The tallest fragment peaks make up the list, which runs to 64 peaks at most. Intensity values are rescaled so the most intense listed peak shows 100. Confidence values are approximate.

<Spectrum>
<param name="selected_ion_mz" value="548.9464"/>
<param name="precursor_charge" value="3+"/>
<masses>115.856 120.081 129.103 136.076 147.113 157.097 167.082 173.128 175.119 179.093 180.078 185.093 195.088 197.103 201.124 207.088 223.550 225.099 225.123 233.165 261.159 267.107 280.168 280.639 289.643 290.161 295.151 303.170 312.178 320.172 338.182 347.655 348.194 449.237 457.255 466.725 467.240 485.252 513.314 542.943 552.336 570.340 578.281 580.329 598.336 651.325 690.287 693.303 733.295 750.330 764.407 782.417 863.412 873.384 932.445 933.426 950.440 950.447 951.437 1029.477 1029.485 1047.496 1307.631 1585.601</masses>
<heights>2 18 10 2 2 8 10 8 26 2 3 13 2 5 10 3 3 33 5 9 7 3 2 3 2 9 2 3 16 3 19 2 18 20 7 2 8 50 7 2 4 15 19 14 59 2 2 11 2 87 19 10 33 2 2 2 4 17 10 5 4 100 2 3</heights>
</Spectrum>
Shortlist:
1) HSIFIPSIGDEHHR [confident]
PTMs: none; Chemical formula: C73H109N23O21; Mass error: +0.3 ppm; Cleavages seen: 12 of 13; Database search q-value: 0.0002; Source protein: DUF833 domain-containing protein (BJF96_g6656, A0A2J8DFW4)
Fragment ions: [(1047.496, "y9"), (750.330, "y6"), (598.336, "b5"), (485.252, "b4"), (225.099, "b2"), (863.412, "y7"), (175.119, "y1"), (449.237, "y3"), (578.281, "y4"), (338.182, "b3"), (764.407, "b7-H2O"), (348.194, "b6²⁺"), (120.081, "Imm-F"), (950.447, "y8"), (312.178, "y2"), (570.340, "a5"), (580.329, "b5-H2O"), (185.093, "int. PS"), (693.303, "y5"), (167.082, "int. PS-H2O"), (782.417, "b7"), (201.124, "int. SI"), (233.165, "int. IF-CO"), (157.097, "int. PS-CO"), (467.240, "b4-H2O"), (173.128, "int. SI-CO"), (457.255, "a4"), (261.159, "int. IF"), (197.103, "a2"), (225.123, "y3²⁺"), (1029.485, "y9-H2O"), (280.639, "y4-H2O²⁺"), (320.172, "b3-H2O"), (267.107, "int. EH"), (207.088, "b2-H2O"), (295.151, "y2-NH3"), (932.445, "y8-H2O"), (733.295, "y6-NH3"), (289.643, "y4²⁺"), (466.725, "y8-H2O²⁺"), (1307.631, "y11"), (933.426, "y8-NH3"), (542.943, "precursor-H2O³⁺")]

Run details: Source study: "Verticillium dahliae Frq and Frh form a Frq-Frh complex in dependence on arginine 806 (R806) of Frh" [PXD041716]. This sample is of Verticillium dahliae JR2 origin. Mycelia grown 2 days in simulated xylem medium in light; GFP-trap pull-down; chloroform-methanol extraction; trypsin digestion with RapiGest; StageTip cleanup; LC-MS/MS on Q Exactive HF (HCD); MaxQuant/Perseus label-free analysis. The sample: strain: JR2; material: mycelium; medium: simulated xylem medium; time: 2 days; extract: GFP pull-down eluate. Proteolytic enzyme: trypsin. The experiment used Q Exactive HF as its mass spectrometer. Processing: isotope clusters collapsed and converted to charge 1; other peaks left as measured.